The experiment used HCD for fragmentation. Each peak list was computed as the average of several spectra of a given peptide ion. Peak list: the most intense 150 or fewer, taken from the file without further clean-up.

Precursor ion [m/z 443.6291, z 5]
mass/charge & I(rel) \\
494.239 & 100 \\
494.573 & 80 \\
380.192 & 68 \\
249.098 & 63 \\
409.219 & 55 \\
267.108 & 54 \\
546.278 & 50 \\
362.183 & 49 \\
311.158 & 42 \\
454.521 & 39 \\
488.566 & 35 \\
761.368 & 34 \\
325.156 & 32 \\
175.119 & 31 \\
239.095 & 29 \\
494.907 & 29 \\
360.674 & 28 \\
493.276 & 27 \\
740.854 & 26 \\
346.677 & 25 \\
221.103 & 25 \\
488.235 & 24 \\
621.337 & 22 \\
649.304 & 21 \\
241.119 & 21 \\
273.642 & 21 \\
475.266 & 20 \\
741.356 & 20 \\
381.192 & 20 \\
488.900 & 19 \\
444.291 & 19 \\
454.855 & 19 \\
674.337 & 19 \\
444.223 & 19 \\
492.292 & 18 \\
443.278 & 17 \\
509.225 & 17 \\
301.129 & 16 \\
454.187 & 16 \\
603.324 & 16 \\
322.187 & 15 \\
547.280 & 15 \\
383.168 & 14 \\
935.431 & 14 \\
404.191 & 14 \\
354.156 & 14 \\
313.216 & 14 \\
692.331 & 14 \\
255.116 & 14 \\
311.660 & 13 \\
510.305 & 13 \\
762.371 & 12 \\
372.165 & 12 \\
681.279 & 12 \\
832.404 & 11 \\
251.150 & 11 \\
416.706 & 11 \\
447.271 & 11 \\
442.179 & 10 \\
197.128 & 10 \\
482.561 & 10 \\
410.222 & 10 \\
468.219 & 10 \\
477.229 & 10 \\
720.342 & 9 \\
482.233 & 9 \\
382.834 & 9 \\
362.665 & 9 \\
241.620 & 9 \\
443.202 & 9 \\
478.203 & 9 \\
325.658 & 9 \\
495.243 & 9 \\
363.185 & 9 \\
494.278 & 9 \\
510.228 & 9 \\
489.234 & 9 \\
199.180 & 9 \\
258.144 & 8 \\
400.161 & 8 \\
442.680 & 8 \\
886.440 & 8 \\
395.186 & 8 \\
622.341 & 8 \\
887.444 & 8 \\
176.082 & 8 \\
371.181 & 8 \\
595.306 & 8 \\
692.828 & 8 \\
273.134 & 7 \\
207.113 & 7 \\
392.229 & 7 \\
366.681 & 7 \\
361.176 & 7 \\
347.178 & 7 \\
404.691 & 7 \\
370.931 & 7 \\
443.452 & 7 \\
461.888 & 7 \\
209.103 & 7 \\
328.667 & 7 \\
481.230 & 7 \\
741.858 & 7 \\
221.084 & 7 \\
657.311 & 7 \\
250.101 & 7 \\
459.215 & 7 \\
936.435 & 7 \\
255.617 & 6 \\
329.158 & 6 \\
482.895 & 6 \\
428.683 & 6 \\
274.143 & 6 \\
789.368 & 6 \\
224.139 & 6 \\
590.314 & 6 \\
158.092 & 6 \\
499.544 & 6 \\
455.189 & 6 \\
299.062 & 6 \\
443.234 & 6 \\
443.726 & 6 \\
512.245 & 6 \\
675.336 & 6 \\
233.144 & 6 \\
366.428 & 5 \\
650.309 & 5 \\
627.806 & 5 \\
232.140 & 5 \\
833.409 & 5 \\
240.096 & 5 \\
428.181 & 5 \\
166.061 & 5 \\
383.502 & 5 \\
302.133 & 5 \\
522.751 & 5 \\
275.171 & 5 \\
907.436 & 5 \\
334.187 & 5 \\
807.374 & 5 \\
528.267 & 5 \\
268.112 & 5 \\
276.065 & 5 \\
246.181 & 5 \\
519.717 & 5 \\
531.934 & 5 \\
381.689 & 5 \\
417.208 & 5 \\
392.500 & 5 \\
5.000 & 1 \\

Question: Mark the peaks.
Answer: {"175.119": "y_1", "322.187": "y_2", "409.219": "y_3", "546.278": "y_4", "273.642": "y_4++", "674.337": "y_5", "761.368": "y_6", "832.404": "y_7", "416.706": "y_7++", "627.806": "y_10++", "692.331": "y_11++", "461.888": "y_11+++", "740.854": "y_12++", "494.239": "y_12+++", "531.934": "y_13+++", "267.108": "b_2", "380.192": "b_3", "493.276": "b_4", "621.337": "b_5", "158.092": "y_1-NH3", "528.267": "y_4-H2O", "657.311": "y_5-NH3", "328.667": "y_5-H2O++", "329.158": "y_5-NH3++", "249.098": "b_2-H2O", "362.183": "b_3-H2O", "475.266": "b_4-H2O", "603.324": "b_5-H2O", "209.103": "internal-HA", "251.150": "internal-HL", "354.156": "internal-HSF-H2O", "372.165": "internal-HSF", "492.292": "internal-HLLQ", "512.245": "internal-PERE", "649.304": "internal-PEREH", "720.342": "internal-PEREHA", "250.101": "b_2-H2O isotope", "268.112": "b_2 isotope", "274.143": "y_4++ isotope", "363.185": "b_3-H2O isotope", "381.192": "b_3 isotope", "410.222": "y_3 isotope", "417.208": "y_7++ isotope", "494.278": "b_4 isotope", "494.573": "y_12+++ isotope", "494.907": "y_12+++ 2nd isotope", "495.243": "y_12+++ 3rd isotope", "547.280": "y_4 isotope", "622.341": "b_5 isotope", "650.309": "internal-PEREH isotope", "675.336": "y_5 isotope", "692.828": "y_11++ isotope", "741.356": "y_12++ isotope", "741.858": "y_12++ 2nd isotope", "762.371": "y_6 isotope", "833.409": "y_7 isotope"}

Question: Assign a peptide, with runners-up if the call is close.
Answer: EHLLQLPEREHASQHSFR
P(correct): 99%

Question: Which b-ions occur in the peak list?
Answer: b2, b3, b4 and b5.

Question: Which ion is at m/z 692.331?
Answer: What appears at m/z 692.331 is y_11++, namely the last 11 residues (EREHASQHSFR), charge 2+.

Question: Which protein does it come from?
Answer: Selenocysteine-specific elongation factor (selB, P14081), residues 159 to 176.

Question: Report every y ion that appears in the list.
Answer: y1, y2, y3, y4, y5, y6, y7, y10, y11, y12 and y13.